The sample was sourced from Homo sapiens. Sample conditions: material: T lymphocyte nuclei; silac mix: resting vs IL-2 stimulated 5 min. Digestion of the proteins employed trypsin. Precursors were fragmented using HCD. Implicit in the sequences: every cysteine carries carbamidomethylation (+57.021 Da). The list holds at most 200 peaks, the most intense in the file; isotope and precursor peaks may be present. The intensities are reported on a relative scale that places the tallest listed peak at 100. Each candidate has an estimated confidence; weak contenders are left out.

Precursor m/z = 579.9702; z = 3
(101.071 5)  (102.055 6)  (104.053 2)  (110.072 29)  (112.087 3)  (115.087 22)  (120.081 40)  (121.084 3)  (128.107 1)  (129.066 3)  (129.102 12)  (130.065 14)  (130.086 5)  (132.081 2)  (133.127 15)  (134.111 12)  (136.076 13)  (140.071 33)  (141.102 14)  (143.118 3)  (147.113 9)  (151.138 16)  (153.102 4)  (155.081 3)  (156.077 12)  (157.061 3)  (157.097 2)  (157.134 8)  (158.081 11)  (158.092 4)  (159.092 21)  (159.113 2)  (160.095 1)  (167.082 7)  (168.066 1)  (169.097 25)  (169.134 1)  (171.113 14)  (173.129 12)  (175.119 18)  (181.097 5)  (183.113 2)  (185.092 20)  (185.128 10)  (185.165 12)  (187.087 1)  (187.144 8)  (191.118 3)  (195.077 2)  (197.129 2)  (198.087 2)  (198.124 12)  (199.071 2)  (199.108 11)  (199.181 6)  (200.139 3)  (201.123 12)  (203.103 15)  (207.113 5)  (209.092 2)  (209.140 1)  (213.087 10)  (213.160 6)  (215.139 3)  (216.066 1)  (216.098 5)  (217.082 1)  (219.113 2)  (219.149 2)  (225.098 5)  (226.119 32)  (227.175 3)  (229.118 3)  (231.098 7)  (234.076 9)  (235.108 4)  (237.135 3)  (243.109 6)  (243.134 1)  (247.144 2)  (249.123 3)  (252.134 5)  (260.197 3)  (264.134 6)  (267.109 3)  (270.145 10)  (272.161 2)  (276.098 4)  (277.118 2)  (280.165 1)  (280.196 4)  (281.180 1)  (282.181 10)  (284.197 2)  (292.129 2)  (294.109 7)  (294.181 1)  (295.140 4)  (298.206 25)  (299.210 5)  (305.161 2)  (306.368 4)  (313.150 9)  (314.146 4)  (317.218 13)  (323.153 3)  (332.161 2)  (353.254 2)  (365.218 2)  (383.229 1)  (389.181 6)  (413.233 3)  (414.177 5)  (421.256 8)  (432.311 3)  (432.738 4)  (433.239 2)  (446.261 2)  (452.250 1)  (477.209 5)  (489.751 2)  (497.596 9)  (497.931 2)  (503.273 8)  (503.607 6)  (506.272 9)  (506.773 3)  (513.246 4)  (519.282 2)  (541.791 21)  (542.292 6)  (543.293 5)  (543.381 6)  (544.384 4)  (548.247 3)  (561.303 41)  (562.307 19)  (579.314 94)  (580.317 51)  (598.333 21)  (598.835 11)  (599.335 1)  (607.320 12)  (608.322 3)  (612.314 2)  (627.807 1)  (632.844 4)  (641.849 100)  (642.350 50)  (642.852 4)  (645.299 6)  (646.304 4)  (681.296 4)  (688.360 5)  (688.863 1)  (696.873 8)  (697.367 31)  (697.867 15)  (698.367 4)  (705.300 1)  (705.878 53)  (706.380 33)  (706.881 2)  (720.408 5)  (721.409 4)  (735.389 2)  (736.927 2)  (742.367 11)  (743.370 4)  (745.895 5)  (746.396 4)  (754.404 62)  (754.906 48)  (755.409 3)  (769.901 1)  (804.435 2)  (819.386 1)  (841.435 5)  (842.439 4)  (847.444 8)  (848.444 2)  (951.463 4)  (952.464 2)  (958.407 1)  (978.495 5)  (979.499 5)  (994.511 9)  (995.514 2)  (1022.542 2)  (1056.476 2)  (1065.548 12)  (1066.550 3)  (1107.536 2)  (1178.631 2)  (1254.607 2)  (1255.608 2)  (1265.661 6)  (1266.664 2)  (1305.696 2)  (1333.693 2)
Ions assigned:
175.119 y1 +R
421.256 y3 +VF
607.320 y5 +GE
432.738 y7^2 +TR
506.272 y8^2 +F
541.791 y9^2 +A
598.333 y10^2 +L
641.849 y11^2 +S
705.878 y12^2 +Q
754.404 y13^2 +P
503.273 y13^3
231.098 b2 +ET
158.092 y1-NH3
305.161 y2-NH3
847.444 y7-NH3
994.511 y8-NH3
1065.548 y9-NH3
1178.631 y10-NH3
1265.661 y11-NH3
632.844 y11-H2O^2
696.873 y12-H2O^2
697.367 y12-NH3^2
745.895 y13-NH3^2
213.087 b2-H2O
102.055 a1
203.103 a2
272.161 internal-SLA
295.140 internal-PQS-H2O
313.150 internal-PQS
101.071 immonium Q
112.087 immonium R-NH3
120.081 immonium F
121.084 immonium F M+1
433.239 y7^2 M+1
503.607 y13^3 M+1
506.773 y8^2 M+1
542.292 y9^2 M+1
598.835 y10^2 M+1
599.335 y10^2 M+2
608.322 y5 M+1
642.350 y11^2 M+1
642.852 y11^2 M+2
697.867 y12-NH3^2 M+1
698.367 y12-NH3^2 M+2
706.380 y12^2 M+1
706.881 y12^2 M+2
746.396 y13-NH3^2 M+1
754.906 y13^2 M+1
755.409 y13^2 M+2
848.444 y7-NH3 M+1
995.514 y8-NH3 M+1
1066.550 y9-NH3 M+1
1266.664 y11-NH3 M+1
Suggested sequence: ETPQSLAFTRGEVFR
Estimated confidence: 99%
Modified residues: none
Calculated monoisotopic mass: 1736.8846 Da
Error: +2.4 ppm
Bond coverage: 10 of 14
Source protein: Tight junction protein 2 (TJP2, Q9UDY2)
Neutral mass: 1736.889 Da